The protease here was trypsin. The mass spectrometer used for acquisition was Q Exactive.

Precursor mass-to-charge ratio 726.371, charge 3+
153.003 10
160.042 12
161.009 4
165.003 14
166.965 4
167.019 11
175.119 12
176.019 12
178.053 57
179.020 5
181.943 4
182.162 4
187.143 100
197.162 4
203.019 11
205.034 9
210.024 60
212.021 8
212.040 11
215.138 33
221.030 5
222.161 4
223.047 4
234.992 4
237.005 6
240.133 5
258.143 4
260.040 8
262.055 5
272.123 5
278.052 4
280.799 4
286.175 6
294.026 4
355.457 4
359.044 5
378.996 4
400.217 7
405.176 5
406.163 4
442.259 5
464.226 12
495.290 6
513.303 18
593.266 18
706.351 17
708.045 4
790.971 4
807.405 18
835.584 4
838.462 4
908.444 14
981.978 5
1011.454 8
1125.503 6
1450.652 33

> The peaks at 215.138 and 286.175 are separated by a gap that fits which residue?
Subtraction gives 71.037, which matches the residue mass of alanine (A) (71.037).

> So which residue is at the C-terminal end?
R (arginine).

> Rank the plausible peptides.
TIAAEKLPDLNCTTIESAMR
Confidence: 99%

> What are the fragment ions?
- a2, 187.143
- b2, 215.138
- y13, 1450.652
- y5, 593.266
- y7, 807.405
- y6, 706.351
- y8, 908.444
- y4, 464.226
- y1, 175.119
- y9, 1011.454
- internal AAEK, 400.217
- b3, 286.175
- y10, 1125.503
- y18^2+, 981.978
- internal EK-18, 240.133
- internal AAE, 272.123
- internal EK, 258.143

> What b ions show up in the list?
b2 and b3.

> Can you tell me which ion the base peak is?
Identity of m/z 187.143: a2 - the first 2 residues (TI), charge 1+, minus CO.